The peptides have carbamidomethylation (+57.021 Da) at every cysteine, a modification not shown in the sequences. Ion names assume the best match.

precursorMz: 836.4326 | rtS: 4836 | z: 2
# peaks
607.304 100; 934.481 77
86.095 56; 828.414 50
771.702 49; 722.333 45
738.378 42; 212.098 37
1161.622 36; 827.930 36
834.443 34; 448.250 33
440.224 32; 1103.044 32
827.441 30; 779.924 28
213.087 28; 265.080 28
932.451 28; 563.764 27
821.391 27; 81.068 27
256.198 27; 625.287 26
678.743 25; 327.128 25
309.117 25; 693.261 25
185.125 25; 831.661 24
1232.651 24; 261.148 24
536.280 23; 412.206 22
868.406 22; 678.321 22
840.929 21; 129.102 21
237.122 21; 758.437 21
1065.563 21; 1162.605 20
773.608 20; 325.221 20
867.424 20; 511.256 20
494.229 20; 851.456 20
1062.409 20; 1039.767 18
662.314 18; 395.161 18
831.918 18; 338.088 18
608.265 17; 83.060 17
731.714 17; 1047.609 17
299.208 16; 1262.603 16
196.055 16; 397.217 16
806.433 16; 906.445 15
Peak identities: Imm-L/I = 86.10, y(1)-H2O = 129.10, internal PD = 213.09, b(3)-H2O = 309.12, b(3) = 327.13, b(5)-NH3 = 494.23, b(5) = 511.26, y(5) = 607.30, b(6)-NH3 = 608.27, b(6) = 625.29, y(6) = 722.33, b(7) = 738.38, y(7) = 821.39, precursor-H2O²⁺ = 827.44, precursor-NH3²⁺ = 827.93, b(8)-NH3 = 834.44, b(8) = 851.46, y(8) = 934.48, b(10) = 1065.56, y(10) = 1161.62, b(11) = 1162.61, y(11) = 1232.65
Candidate: NPDLANLLVDPEFSK (99%)
Modifications: none | Theoretical neutral mass: 1670.8516 Da | Precursor error: -0.5 ppm | Bond coverage: 9 of 14 | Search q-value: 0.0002 | Protein match: 6-phosphogluconate dehydrogenase, decarboxylating (L484_026532, W9QZ41) | Location: 391-405 | Measured neutral mass: 1670.851 Da | Stretches of unproven order: N1-D3, E12-K15

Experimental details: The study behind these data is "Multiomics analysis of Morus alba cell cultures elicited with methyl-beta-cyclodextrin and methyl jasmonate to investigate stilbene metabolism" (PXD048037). The specimen is from Morus alba. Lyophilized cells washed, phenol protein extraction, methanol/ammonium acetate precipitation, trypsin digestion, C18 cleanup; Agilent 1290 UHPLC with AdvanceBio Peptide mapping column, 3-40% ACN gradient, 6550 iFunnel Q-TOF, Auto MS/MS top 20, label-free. Sample details: material: suspension culture cells; extract: total protein, phenol extraction, tryptic digest. Proteins were proteolysed with trypsin. For these measurements the instrument was 6550 iFunnel Q-TOF LC/MS and fragmentation was done by CID.